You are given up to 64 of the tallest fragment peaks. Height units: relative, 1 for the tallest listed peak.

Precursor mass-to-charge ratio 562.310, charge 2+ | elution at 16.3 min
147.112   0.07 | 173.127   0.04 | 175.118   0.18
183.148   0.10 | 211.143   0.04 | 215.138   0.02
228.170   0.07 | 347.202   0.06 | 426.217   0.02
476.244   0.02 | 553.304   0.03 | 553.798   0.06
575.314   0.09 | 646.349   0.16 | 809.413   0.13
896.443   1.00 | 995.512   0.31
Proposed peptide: KVSYAVEATR
Certainty: near certain, 99%
Modifications: none
Molecular formula: C49H82N14O16
Monoisotopic mass: 1122.6033 Da
Share of listed intensity explained: 89%
Observed mass: 1122.605 Da
Stretches of unproven order: A8-T9
Peak assignments:
147.112   0.07 [?] | 173.127   0.04 [?] | 175.118   0.18 [y1]
183.148   0.10 [?] | 211.143   0.04 [b2-NH3] | 215.138   0.02 [?]
228.170   0.07 [b2] | 347.202   0.06 [y3] | 426.217   0.02 [?]
476.244   0.02 [y4] | 553.304   0.03 [parent-H2O++] | 553.798   0.06 [parent-NH3++]
575.314   0.09 [y5] | 646.349   0.16 [y6] | 809.413   0.13 [y7]
896.443   1.00 [y8] | 995.512   0.31 [y9]

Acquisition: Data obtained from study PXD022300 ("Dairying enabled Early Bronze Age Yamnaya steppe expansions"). Conditions of this sample: organism: Homo sapiens; material: dental calculus (ancient). Digestion protease: trypsin. Acquisition instrument: Q Exactive HF.